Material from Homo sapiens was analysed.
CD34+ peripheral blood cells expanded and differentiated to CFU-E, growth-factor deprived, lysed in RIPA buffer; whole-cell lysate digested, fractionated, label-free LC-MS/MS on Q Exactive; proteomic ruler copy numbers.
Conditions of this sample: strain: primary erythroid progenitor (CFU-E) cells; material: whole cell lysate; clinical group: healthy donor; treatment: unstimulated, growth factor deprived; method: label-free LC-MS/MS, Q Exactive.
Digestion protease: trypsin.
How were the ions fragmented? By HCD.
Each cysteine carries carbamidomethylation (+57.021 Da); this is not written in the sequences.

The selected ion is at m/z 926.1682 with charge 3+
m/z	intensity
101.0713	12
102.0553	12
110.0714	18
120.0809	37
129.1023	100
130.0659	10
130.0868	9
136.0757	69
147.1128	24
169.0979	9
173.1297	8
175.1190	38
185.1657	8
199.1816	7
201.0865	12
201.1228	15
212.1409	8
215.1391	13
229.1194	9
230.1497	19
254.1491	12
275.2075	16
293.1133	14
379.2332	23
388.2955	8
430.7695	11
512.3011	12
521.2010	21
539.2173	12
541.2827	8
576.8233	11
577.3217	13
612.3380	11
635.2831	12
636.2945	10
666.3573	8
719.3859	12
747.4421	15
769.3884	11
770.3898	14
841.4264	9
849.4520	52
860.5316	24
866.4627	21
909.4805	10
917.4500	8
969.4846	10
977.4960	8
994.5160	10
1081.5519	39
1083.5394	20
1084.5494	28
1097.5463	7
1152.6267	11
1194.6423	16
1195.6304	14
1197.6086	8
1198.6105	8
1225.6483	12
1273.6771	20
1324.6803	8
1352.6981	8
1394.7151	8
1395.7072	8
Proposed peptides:
#1 TKPPLAPGTILYEAELSQFSEDIKK with an M+1 precursor (confidence 90%)
Modified residues: none
Elemental formula: C127H203N29O40
Monoisotopic mass: 2774.4742 Da
Share of listed intensity explained: 54%
From protein: Protein Niban 1 (NIBAN1, Q9BZQ8)
Protein positions: 61-85
Order not fixed by the main ion series: T1-K2, P3-A6, P7-E13, A14-E15, S20-D22
Ion assignments: imm(Q) at 101.07; imm(E) at 102.06; imm(F) at 120.08; y1-H2O at 129.10; y1-NH3 at 130.09; imm(Y) at 136.08; y1 at 147.11; b2-H2O at 212.14; b2 at 230.15; y2 at 275.21; int PPLA at 379.23; y3 at 388.30; y9++ at 541.28; y6 at 719.39; y7-NH3 at 849.45; y7 at 866.46; y8-NH3 at 977.50; y8 at 994.52; y9 at 1081.55; y19++ at 1084.55; y10 at 1194.64; y23++ at 1273.68; y12 at 1394.72; y12 isotope at 1395.71